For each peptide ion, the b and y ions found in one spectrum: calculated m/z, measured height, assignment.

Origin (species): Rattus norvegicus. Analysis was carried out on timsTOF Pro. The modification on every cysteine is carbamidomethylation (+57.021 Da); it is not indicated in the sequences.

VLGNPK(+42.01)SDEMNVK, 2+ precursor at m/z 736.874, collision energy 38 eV
1) [213.160]=34 "b2"
2) [270.181]=29 "b3"
3) [360.224]=32 "y3"
4) [384.224]=40 "b4"
5) [481.277]=15 "b5"
6) [491.265]=13 "y4"
7) [620.307]=41 "y5"
8) [651.382]=17 "b6"
9) [735.334]=45 "y6"
10) [738.414]=13 "b7"
11) [822.366]=98 "y7"
12) [853.441]=25 "b8"
13) [982.484]=13 "b9"
14) [992.472]=13 "y8"
15) [1089.525]=100 "y9"
16) [1113.525]=15 "b10"
17) [1203.567]=31 "y10"
18) [1260.589]=37 "y11"
19) [1326.636]=16 "b12"

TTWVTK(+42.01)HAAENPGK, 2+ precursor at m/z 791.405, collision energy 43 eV
1) [204.134]=47 "y2"
2) [301.187]=100 "y3"
3) [389.182]=29 "b3"
4) [415.230]=49 "y4"
5) [488.250]=47 "b4"
6) [544.273]=28 "y5"
7) [589.298]=35 "b5"
8) [615.310]=28 "y6"
9) [686.347]=85 "y7"
10) [759.404]=22 "b6"
11) [823.406]=67 "y8"
12) [896.462]=18 "b7"
13) [967.500]=25 "b8"
14) [993.511]=68 "y9"
15) [1038.537]=13 "b9"
16) [1094.559]=18 "y10"
17) [1167.579]=11 "b10"
18) [1193.627]=18 "y11"
19) [1281.622]=18 "b11"
20) [1379.707]=27 "y12"
21) [1435.696]=24 "b13"

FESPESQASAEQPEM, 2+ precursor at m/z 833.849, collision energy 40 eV
1) [279.101]=70 "y2"
2) [364.150]=100 "b3"
3) [376.154]=89 "y3"
4) [504.212]=44 "y4"
5) [590.246]=42 "b5"
6) [633.255]=76 "y5"
7) [704.292]=12 "y6"
8) [791.324]=58 "y7"
9) [805.336]=54 "b7"
10) [862.361]=42 "y8"
11) [876.373]=55 "b8"
12) [963.405]=58 "b9"
13) [990.420]=70 "y9"
14) [1034.443]=10 "b10"
15) [1291.544]=83 "b12"
16) [1303.547]=39 "y12"

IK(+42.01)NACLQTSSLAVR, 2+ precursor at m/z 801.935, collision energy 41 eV
1) [274.187]=36 "y2"
2) [284.197]=57 "b2"
3) [345.224]=29 "y3"
4) [398.240]=100 "b3"
5) [458.309]=19 "y4"
6) [469.277]=44 "b4"
7) [545.341]=34 "y5"
8) [629.308]=27 "b5"
9) [632.373]=74 "y6"
10) [733.420]=73 "y7"
11) [742.392]=43 "b6"
12) [861.479]=34 "y8"
13) [870.450]=21 "b7"
14) [971.498]=34 "b8"
15) [974.563]=30 "y9"
16) [1134.594]=36 "y10"
17) [1145.562]=28 "b10"
18) [1205.631]=22 "y11"
19) [1319.674]=44 "y12"
20) [1329.683]=31 "b12"

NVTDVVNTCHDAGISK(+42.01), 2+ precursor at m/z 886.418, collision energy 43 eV
1) [214.119]=24 "b2"
2) [276.155]=100 "y2"
3) [315.166]=37 "b3"
4) [389.239]=40 "y3"
5) [430.193]=45 "b4"
6) [446.261]=20 "y4"
7) [517.298]=43 "y5"
8) [529.262]=52 "b5"
9) [628.330]=4 "b6"
10) [632.325]=25 "y6"
11) [742.373]=42 "b7"
12) [769.384]=31 "y7"
13) [843.421]=24 "b8"
14) [929.415]=17 "y8"
15) [1030.462]=9 "y9"
16) [1144.505]=26 "y10"
17) [1243.574]=25 "y11"
18) [1255.537]=4 "b11"
19) [1326.574]=37 "b12"
20) [1342.642]=8 "y12"
21) [1383.596]=23 "b13"
22) [1457.669]=26 "y13"
23) [1496.680]=31 "b14"
24) [1558.717]=21 "y14"
25) [1583.712]=25 "b15"

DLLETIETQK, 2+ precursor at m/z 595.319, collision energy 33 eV
1) [229.118]=57 "b2"
2) [342.202]=59 "b3"
3) [376.219]=100 "y3"
4) [471.245]=84 "b4"
5) [505.262]=75 "y4"
6) [572.293]=41 "b5"
7) [618.346]=24 "y5"
8) [719.393]=49 "y6"
9) [814.419]=60 "b7"
10) [848.436]=88 "y7"
11) [961.520]=56 "y8"

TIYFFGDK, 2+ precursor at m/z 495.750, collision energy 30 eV
1) [319.161]=40 "y3"
2) [466.230]=48 "y4"
3) [613.298]=53 "y5"
4) [776.361]=100 "y6"
5) [889.445]=26 "y7"

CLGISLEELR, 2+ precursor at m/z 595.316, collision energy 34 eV
1) [274.122]=47 "b2"
2) [288.203]=27 "y2"
3) [331.143]=58 "b3"
4) [417.246]=31 "y3"
5) [444.228]=38 "b4"
6) [546.288]=37 "y4"
7) [659.372]=57 "y5"
8) [746.404]=100 "y6"
9) [773.386]=33 "b7"
10) [859.488]=39 "y7"
11) [916.510]=62 "y8"
12) [1029.594]=30 "y9"

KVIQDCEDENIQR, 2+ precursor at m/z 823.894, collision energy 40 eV
1) [303.178]=56 "y2"
2) [416.262]=31 "y3"
3) [530.305]=42 "y4"
4) [659.347]=16 "y5"
5) [774.374]=31 "y6"
6) [903.417]=85 "y7"
7) [988.440]=14 "b8"
8) [1063.447]=37 "y8"
9) [1178.474]=100 "y9"
10) [1231.526]=28 "b10"
11) [1306.533]=48 "y10"
12) [1419.617]=28 "y11"
13) [1518.685]=23 "y12"

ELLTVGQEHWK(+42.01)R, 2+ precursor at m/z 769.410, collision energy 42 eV
1) [243.134]=37 "b2"
2) [345.224]=36 "y2"
3) [356.218]=30 "b3"
4) [457.266]=54 "b4"
5) [531.304]=44 "y3"
6) [613.356]=9 "b6"
7) [668.363]=31 "y4"
8) [741.414]=41 "b7"
9) [797.405]=23 "y5"
10) [870.457]=9 "b8"
11) [925.464]=40 "y6"
12) [982.485]=100 "y7"
13) [1007.516]=23 "b9"
14) [1081.554]=13 "y8"
15) [1182.601]=47 "y9"
16) [1193.595]=23 "b10"
17) [1295.686]=13 "y10"
18) [1363.700]=19 "b11"

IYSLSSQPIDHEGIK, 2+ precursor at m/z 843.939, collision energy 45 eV
1) [260.197]=65 "y2"
2) [364.187]=46 "b3"
3) [446.261]=38 "y4"
4) [564.303]=48 "b5"
5) [583.320]=34 "y5"
6) [698.347]=58 "y6"
7) [779.393]=100 "b7"
8) [908.484]=98 "y8"
9) [1036.542]=11 "y9"
10) [1123.574]=63 "y10"
11) [1210.606]=26 "y11"
12) [1323.690]=33 "y12"
13) [1370.659]=53 "b12"
14) [1410.722]=14 "y13"